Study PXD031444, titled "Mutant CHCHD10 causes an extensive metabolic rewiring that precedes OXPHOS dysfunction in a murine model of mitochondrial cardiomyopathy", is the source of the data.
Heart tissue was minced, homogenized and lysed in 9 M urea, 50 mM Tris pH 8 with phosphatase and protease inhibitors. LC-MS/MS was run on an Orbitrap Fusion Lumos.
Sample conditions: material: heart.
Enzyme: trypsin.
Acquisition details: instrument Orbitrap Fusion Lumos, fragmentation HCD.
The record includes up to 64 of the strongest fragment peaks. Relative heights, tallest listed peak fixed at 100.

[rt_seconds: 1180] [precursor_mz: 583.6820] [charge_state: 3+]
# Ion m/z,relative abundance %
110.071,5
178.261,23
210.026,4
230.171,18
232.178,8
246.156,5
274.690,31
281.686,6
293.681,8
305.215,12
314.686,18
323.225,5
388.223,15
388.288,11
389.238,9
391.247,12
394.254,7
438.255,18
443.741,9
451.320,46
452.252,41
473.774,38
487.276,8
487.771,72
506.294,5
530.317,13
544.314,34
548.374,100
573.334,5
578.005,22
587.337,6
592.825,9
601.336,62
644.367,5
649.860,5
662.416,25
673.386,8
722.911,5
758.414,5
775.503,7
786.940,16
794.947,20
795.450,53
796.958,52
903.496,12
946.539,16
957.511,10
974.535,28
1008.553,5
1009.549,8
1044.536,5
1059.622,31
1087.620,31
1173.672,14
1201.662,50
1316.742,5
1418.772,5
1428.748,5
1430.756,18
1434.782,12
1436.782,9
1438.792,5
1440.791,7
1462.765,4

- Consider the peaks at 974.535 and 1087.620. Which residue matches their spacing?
  Gap of 113.085 observed, consistent with residue mass 113.084 for leucine or isoleucine (L/I).

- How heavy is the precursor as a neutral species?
  (m/z − 1.00728) × 3 = 1748.024 Da.

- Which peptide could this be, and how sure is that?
  [TMTpro]-REANQAINPK[TMTpro]
ID confidence: very strong

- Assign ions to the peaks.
  274.69 (y2²⁺) | 305.22 (tag ion) | 388.22 (b4²⁺) | 443.74 (b5-NH3²⁺) | 451.32 (y1) | 452.25 (b5²⁺) | 487.77 (b6²⁺) | 544.31 (b7²⁺) | 548.37 (y2) | 573.33 (b2-NH3) | 578.01 (p-NH3³⁺) | 592.83 (b8-NH3²⁺) | 601.34 (b8²⁺) | 644.37 (b3-NH3) | 649.86 (b9²⁺) | 662.42 (y3) | 758.41 (b4-NH3) | 775.50 (y4) | 903.50 (b5) | 946.54 (a6) | 957.51 (b6-NH3) | 974.54 (b6) | 1059.62 (a7) | 1087.62 (b7) | 1173.67 (a8) | 1201.66 (b8)

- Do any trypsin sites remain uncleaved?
  1 (after R1).

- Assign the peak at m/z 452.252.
  The ion observed at m/z 452.252 is b5²⁺. It represents the first 5 residues (REANQ), charge 2+.